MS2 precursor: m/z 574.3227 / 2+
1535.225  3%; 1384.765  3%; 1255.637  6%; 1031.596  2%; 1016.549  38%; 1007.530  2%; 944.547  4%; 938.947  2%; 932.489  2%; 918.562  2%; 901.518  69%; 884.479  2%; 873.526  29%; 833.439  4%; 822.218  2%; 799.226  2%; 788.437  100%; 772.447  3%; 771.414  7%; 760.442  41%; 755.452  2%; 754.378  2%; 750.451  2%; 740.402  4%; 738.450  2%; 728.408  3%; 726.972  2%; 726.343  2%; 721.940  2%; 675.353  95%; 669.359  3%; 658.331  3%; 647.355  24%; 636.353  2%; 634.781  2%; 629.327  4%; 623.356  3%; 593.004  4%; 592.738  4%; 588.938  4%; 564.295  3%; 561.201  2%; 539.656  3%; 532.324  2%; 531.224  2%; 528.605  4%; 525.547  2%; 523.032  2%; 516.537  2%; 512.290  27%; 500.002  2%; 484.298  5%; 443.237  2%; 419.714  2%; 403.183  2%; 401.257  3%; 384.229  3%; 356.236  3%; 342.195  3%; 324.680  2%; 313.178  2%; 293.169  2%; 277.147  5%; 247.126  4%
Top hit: NRLQYLIDL (high)
Theoretical neutral mass: 1146.6397 Da
Bond coverage: 6 of 8
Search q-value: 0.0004
Organism: Homo sapiens
Measured neutral mass: 1146.631 Da
Order not fixed by the main ion series: N1-L3
Fragment annotation: y2 at 247.13, y3-H2O at 342.20, a3 at 356.24, b3 at 384.23, a4 at 484.30, b4 at 512.29, y5 at 636.35, a5 at 647.36, b5-NH3 at 658.33, b5 at 675.35, a6 at 760.44, b6-NH3 at 771.41, b6 at 788.44, a7 at 873.53, b7-NH3 at 884.48, b7 at 901.52, b8 at 1016.55

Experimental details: Species sampled: Homo sapiens. Sample conditions: material: pleural effusion cells; clinical group: epithelioid malignant pleural mesothelioma; extract: HLA class I peptides (W6/32 immunoprecipitation). The peptides were measured without protease digestion. Instrument used: Bruker Daltonics timsTOF series.